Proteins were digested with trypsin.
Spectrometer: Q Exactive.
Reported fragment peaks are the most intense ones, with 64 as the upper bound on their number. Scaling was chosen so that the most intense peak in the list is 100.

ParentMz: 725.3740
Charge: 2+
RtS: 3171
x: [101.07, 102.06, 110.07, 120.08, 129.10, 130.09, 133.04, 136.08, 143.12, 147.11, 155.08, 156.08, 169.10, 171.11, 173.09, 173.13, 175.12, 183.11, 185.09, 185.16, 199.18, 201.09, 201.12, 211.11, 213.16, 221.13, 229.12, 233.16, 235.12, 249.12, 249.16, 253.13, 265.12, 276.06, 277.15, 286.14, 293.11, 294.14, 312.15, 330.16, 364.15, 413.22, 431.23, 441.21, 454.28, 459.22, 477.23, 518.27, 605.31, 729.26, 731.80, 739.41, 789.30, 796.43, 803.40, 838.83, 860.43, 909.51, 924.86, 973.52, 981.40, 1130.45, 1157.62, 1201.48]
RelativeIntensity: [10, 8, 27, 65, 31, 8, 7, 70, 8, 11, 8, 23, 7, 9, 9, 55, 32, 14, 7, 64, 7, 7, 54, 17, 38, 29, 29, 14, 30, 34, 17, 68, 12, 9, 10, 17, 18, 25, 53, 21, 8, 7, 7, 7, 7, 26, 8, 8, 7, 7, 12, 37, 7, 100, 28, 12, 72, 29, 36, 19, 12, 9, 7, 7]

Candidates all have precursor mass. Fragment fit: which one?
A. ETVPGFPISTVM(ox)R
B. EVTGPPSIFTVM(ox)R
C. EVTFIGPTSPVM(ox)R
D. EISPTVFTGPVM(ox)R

C, sequence EVTFIGPTSPVM(ox)R. Matched b and y ion counts: 2 for A, 3 for B, 9 for C and 3 for D.

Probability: 0.99
Interpreted peaks: 175.12 -> y1 | 518.27 -> y4 | 605.31 -> y5 | 803.40 -> y7 | 860.43 -> y8 | 973.52 -> y9 | 229.12 -> b2 | 330.16 -> b3 | 477.23 -> b4 | 454.28 -> y4-CH4SO | 739.41 -> y7-CH4SO | 796.43 -> y8-CH4SO | 909.51 -> y9-CH4SO | 211.11 -> b2-H2O | 312.15 -> b3-H2O | 459.22 -> b4-H2O | 102.06 -> a1 | 201.12 -> a2 | 286.14 -> PTS internal | 120.08 -> F immonium